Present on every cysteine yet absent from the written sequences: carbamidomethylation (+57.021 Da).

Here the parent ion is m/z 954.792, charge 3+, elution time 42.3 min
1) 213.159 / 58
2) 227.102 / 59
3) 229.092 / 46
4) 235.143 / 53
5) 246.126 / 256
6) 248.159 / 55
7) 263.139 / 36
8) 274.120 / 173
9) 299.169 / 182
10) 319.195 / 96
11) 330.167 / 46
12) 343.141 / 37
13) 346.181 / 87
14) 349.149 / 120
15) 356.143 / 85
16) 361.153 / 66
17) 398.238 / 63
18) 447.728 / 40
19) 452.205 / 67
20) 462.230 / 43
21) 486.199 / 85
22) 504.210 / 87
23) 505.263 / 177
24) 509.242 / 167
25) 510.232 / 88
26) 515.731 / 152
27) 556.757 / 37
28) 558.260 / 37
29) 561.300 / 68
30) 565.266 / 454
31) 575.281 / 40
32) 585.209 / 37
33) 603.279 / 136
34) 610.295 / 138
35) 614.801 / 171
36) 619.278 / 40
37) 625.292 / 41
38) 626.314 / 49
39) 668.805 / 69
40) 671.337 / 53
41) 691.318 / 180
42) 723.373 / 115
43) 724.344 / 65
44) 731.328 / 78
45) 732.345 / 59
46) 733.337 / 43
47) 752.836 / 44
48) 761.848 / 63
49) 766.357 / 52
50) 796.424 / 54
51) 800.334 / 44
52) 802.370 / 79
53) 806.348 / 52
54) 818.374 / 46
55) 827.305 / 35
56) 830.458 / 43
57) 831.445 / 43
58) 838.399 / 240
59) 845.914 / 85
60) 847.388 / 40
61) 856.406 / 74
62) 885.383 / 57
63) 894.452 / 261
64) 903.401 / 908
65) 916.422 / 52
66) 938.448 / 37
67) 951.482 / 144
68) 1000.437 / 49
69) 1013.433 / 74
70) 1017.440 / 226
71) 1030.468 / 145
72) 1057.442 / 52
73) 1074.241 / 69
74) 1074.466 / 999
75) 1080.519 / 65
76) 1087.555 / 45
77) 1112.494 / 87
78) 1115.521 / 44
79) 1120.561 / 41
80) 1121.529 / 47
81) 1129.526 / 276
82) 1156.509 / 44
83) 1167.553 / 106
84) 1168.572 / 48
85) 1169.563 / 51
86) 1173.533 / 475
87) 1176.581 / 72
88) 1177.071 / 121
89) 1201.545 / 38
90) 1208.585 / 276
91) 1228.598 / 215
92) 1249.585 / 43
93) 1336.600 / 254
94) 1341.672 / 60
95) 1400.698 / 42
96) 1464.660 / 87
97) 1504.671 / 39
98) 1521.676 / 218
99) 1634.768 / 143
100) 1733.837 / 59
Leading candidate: CISE(me)VQANNVVLGQYVGNPDGEGEATK
Confidence: probable, 90%
Molecular formula: C120H192N34O45S
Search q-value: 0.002
Measured neutral mass: 2861.354 Da
Order not shown by the fragments: C1-I2, G21-E22, G23-E24, T26-K27
Ions assigned: 213.159 internal-VL, 229.092 internal-NN, 235.143 internal-YV-CO, 246.126 a2, 248.159 y2, 263.139 internal-YV, 274.120 b2, 299.169 internal-VQA, 319.195 y3, 330.167 internal-SE(me)V, 343.141 b3-H2O, 349.149 internal-GQY, 361.153 b3, 398.238 internal-VLGQ, 452.205 y9(2+), 462.230 internal-LGQY, 486.199 b4-H2O, 504.210 b4, 505.263 y5, 575.281 a5, 585.209 internal-PDGEGE, 603.279 b5, 668.805 y13(2+), 691.318 y7, 731.328 b6, 752.836 y15-NH3(2+), 802.370 b7, 806.348 y8, 885.383 y9-H2O, 903.401 y9, 916.422 b8, 1000.437 y10-NH3, 1013.433 b9-NH3, 1017.440 y10, 1030.468 b9, 1057.442 y11-NH3, 1074.466 y11, 1112.494 b10-NH3, 1121.529 y22-H2O(2+), 1129.526 b10, 1156.509 y12-NH3, 1173.533 y12, 1228.598 b11, 1336.600 y13, 1341.672 b12, 1464.660 y14, 1504.671 y15-NH3, 1521.676 y15, 1634.768 y16, 1733.837 y17

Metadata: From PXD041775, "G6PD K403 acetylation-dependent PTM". The sample under study is from Homo sapiens. The study asks which posttranslational modifications of G6PD depend on acetylation of lysine 403. Site-specifically acetylated, Flag-tagged G6PD (acetyl-K403, or a control variant) was expressed in HEK293T cells by genetic code expansion, co-expressed with active Fyn kinase or catalytically inactive Fyn. It was then immunoprecipitated and analysed by LC-MS/MS for modification sites. Sample conditions: strain: HEK293T; material: immunoprecipitated Flag-tagged G6PD (gel band); extract: anti-Flag immunoprecipitation, in-gel tryptic digest. Protein cleavage by trypsin. The mass spectrometer used was Q Exactive, with HCD as the fragmentation method.